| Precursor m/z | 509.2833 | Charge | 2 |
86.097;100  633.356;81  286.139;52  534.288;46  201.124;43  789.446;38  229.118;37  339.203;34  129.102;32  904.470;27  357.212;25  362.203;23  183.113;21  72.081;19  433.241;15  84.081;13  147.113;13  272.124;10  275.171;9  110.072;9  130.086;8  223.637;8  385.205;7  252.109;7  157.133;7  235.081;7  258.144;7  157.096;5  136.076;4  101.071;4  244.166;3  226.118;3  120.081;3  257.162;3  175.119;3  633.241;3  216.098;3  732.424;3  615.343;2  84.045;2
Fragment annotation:
y1 147.113
y2 275.171
y3 362.203
y4 433.241
y5 534.288
y6 633.356
y7 732.424
y8 789.446
y9 904.470
b2 229.118
b3 286.139
b4 385.205
y1-H2O 129.102
y1-NH3 130.086
y2-H2O 257.162
y6-H2O 615.343
a2 201.124
a3 258.144
a4 357.212
internal GV 157.096
internal SQ 216.098
internal DGV 272.124
V immonium 72.081
Q-NH3 immonium 84.045
K-NH3 immonium 84.081
L/I immonium 86.097
Q immonium 101.071
Match: LDGVVTASQK (confidence 99%)
Mods: none | Formula: C43H76N12O16 | Intensity explained: 85% | Backbone bonds with an ion: 9 of 9 | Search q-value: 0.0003 | From protein: alanine--glyoxylate transaminase (BJF96_g6233, A0A2J8C0Q0) | Residues: 227-236 | Taxon: Verticillium dahliae | Precursor neutral mass: 1016.552 Da

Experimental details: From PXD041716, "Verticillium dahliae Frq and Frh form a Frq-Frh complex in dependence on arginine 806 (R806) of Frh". Organism(s): Verticillium dahliae JR2. Sample details: strain: JR2; material: mycelium; medium: simulated xylem medium; time: 2 days; extract: GFP pull-down eluate. Peptides were produced with trypsin as the protease. Acquisition instrument: Q Exactive HF. Charge deconvolution was applied to those fragments whose charge was readable.